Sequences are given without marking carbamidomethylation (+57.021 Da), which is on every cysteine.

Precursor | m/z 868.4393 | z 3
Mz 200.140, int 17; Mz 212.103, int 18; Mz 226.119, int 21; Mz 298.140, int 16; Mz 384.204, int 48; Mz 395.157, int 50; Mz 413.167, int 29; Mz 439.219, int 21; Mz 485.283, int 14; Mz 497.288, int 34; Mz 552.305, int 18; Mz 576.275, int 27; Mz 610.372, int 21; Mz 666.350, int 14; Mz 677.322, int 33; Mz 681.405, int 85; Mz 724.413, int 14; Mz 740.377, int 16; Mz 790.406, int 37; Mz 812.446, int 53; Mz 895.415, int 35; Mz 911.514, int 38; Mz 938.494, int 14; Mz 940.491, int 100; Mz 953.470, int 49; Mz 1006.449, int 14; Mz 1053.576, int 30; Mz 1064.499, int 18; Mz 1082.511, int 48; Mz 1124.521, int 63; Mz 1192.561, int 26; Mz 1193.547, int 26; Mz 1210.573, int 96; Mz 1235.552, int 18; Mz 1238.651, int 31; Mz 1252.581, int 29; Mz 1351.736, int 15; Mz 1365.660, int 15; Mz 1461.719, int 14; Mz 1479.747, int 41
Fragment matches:
ion	m/z
b3	384.204
y3	439.219
b4	497.288
y4	552.305
b5	610.372
y5	666.350
b6	724.413
y7	895.415
b8	940.491
y8-NH3	1006.449
b9	1053.576
y9	1124.521
y10-NH3	1235.552
b11	1238.651
y10	1252.581
b12	1351.736
y11	1365.660
Possible identities:
1) FVHIINTDIANLQTQNDNLYEK	0.99
Modifications: none | Error: -2.6 ppm | Intensity explained: 40% | Backbone bonds with an ion: 13 of 21 | Organism: Saccharomyces cerevisiae | Measured neutral mass: 2602.296 Da

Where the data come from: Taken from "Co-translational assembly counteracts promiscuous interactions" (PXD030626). Sampled organism(s): Saccharomyces cerevisiae. Experimental condition: material: affinity pull-down eluate. Peptides were generated by digestion with trypsin. Acquired on Orbitrap Fusion Lumos. Multiply charged fragments may be listed at their singly charged m/z, since the data were charge-deconvoluted.